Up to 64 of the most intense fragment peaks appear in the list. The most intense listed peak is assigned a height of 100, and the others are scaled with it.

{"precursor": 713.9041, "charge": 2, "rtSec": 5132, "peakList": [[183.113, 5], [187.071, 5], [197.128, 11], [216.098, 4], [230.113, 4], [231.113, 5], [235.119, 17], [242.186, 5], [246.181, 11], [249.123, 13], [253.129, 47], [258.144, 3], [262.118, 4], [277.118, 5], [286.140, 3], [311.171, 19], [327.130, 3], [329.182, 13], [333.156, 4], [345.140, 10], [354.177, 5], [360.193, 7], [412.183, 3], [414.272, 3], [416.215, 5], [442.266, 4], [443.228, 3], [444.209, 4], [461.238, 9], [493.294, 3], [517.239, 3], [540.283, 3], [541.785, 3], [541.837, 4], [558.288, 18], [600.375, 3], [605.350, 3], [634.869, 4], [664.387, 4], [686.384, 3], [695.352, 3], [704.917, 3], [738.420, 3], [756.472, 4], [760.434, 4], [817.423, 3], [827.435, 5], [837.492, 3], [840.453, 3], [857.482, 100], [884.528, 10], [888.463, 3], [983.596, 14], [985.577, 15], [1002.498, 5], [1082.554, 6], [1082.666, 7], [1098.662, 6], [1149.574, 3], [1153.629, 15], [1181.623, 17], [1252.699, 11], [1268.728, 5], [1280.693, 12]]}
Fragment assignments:
246.181	y2
600.375	y6
756.472	y7
884.528	y8
983.596	y9
1082.666	y10
541.837	y10^2+
1268.728	y12
634.869	y12^2+
216.098	b3
345.140	b4
444.209	b5
827.435	b8
1082.554	b11
541.785	b11^2+
1181.623	b12
1280.693	b13
414.272	y4-H2O
327.130	b4-H2O
416.215	a5
1153.629	a12
1252.699	a13
258.144	int. ASV
286.140	int. GEV
Peptide call: SAGEVVQRPASVVK
Confidence: 99%
Close rivals: nothing close
Chemical formula: C61H107N19O20
Intensity explained: 30%
Cleavages seen: 10 of 13
Protein: DNA mismatch repair protein MutL (mutL, Q8KAX3)
Taxon: Chlorobaculum tepidum
Precursor neutral mass: 1425.794 Da

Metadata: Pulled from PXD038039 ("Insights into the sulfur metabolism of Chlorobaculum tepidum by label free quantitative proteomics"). The biological source of the sample is Chlorobaculum tepidum TLS. Experimental condition: material: whole cell lysate; time: 40 hours post incubation. Protein cleavage by trypsin. The fragments were produced by HCD.